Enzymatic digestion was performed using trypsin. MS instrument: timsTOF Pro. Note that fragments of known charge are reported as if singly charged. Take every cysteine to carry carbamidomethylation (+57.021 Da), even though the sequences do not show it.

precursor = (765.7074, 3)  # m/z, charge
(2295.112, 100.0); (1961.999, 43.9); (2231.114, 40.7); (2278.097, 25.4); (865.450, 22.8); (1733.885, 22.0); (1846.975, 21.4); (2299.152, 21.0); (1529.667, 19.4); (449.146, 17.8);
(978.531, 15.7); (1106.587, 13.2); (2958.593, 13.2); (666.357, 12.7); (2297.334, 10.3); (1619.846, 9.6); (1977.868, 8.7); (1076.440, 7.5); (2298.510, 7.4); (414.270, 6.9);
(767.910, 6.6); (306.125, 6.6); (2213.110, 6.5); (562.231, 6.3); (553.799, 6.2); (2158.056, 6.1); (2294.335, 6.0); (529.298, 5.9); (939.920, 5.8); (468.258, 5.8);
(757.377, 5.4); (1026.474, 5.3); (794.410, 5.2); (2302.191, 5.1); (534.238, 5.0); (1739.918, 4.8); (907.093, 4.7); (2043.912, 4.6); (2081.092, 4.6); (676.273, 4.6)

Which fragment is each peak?
414.27,y(4)
529.30,y(5)
666.36,y(6)
794.41,y(7)
865.45,y(8)
978.53,y(9)
1106.59,y(10)
553.80,y(10) 2+
1619.85,y(15)
1733.89,y(16)
1846.98,y(17)
1962.00,y(18)
449.15,b(3)
562.23,b(4)
676.27,b(5)
1076.44,b(9)
306.13,a(2)
534.24,a(4)
2295.11,prec

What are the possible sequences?
M(ox)WDLNSNQAIQIAQHDAPVK 0.99

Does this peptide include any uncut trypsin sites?
Missed cleavages: none.

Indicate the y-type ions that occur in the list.
y4, y5, y6, y7, y8, y9, y10, y15, y16, y17 and y18.